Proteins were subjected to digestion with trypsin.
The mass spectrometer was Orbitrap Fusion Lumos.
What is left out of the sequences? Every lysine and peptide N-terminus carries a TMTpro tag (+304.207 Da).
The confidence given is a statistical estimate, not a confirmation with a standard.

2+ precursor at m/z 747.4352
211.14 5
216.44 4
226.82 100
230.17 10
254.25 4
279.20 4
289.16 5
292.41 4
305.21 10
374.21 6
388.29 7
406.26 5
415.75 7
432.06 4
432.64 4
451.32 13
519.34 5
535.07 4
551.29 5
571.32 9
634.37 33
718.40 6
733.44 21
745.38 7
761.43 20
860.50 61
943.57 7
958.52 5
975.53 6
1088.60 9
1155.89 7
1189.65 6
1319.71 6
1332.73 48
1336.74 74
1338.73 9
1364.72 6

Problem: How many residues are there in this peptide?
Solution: Residues: 10.

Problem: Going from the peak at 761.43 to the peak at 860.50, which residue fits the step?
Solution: A gap of 99.07 fits valine (V), residue mass 99.07.

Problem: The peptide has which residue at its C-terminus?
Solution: Residue: arginine (R).

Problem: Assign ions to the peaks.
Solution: 289.16 [y(2)], 551.29 [y(4)], 761.43 [y(6)], 860.50 [y(7)], 975.53 [y(8)], 1088.60 [y(9)], 406.26 [b(1)], 519.34 [b(2)], 634.37 [b(3)], 733.44 [b(4)], 943.57 [b(6)], 958.52 [y(8)-NH3], 374.21 [internal PLY], 305.21 [whole tag]

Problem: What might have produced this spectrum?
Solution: TIDVPLYVNR
Assignment confidence: 99%
Alternatives: -

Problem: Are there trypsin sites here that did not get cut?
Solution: None present.

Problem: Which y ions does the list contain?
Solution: y2, y4, y6, y7, y8 and y9.

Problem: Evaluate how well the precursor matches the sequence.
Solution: That is an error of -1.1 ppm, since the calculated m/z is 747.4360.

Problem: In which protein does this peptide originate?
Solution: Uncharacterized protein (Bd3701, Q6MH57), residues 202 to 211.